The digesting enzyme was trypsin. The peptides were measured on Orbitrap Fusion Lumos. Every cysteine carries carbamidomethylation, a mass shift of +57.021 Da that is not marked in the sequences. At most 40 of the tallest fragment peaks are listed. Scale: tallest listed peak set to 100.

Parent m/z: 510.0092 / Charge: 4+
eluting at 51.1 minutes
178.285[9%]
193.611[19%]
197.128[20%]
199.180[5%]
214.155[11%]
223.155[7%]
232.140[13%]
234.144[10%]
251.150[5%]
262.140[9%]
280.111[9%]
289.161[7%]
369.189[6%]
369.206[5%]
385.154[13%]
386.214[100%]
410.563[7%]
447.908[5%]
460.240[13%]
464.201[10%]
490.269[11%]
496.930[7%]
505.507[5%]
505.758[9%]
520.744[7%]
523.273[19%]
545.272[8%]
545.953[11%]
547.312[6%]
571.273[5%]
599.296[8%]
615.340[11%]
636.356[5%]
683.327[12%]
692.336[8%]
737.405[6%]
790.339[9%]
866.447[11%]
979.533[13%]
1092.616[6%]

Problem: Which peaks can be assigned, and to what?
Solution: [(232.140, "y2"), (289.161, "y3"), (386.214, "y4"), (193.611, "y4++"), (523.273, "y5"), (262.140, "y5++"), (636.356, "y6"), (737.405, "y7"), (369.206, "y7++"), (866.447, "y8"), (979.533, "y9"), (490.269, "y9++"), (1092.616, "y10"), (615.340, "y11++"), (410.563, "y11+++"), (496.930, "y13+++"), (545.953, "y14+++"), (599.296, "y15+++"), (369.189, "y4-NH3"), (385.154, "b3-NH3"), (790.339, "b6-H2O"), (464.201, "b7-H2O++"), (520.744, "b8-H2O++"), (692.336, "b11-H2O++"), (214.155, "a2"), (505.507, "prec-H2O++++"), (505.758, "prec-NH3++++"), (223.155, "internal-HI-CO"), (251.150, "internal-HI")]

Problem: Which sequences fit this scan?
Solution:
* QLCFMQHIIETLHPGGR: 99%

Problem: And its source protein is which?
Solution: Type I restriction enzyme EcoKI methylase subunit (hsdM, P08957), residues 289 to 305.